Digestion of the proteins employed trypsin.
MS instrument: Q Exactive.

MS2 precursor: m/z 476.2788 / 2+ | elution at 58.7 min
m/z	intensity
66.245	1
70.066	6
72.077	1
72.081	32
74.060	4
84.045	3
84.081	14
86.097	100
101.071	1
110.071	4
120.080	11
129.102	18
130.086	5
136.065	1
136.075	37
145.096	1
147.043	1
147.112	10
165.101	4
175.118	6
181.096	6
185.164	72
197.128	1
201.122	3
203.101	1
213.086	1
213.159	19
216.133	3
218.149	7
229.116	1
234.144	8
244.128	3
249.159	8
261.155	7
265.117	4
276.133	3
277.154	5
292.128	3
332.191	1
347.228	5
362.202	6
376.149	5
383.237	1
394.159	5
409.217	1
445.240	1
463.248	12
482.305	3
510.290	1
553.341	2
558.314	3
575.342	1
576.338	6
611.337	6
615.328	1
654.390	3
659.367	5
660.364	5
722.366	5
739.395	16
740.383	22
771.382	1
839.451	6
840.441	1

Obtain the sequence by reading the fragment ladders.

The 2+ precursor at m/z 476.2788 corresponds to a neutral mass of 950.543 Da.

y ions read from the C-terminal end; the starting point is water plus a proton (19.018):
y1 147.112: +128.094 = K
y2 261.155: +114.043 = N
y3 362.202: +101.047 = T
y4 463.248: +101.046 = T
y5 576.338: +113.090 = L/I
y6 739.395: +163.057 = Y
Last y ion to MH+: 212.16 = a gap, perhaps L/I + V

Result: [212.16]YLTTNK, incomplete where a mass is shown. Each L may be isoleucine.

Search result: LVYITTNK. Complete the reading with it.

LV weighs 212.152, for the gap of 212.16.
Total: 950.544 Da calculated, 950.543 Da from the precursor.

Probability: 99%
Explained peaks: {"147.112": "y(1)", "261.155": "y(2)", "362.202": "y(3)", "463.248": "y(4)", "576.338": "y(5)", "739.395": "y(6)", "213.159": "b(2)", "129.102": "y(1)-H2O", "130.086": "y(1)-NH3", "244.128": "y(2)-NH3", "445.240": "y(4)-H2O", "722.366": "y(6)-NH3", "185.164": "a(2)", "203.101": "int TT", "249.159": "int YI-CO", "277.154": "int YI", "72.081": "immonium V", "74.060": "immonium T", "84.081": "immonium K-NH3", "86.097": "immonium L/I", "136.075": "immonium Y"}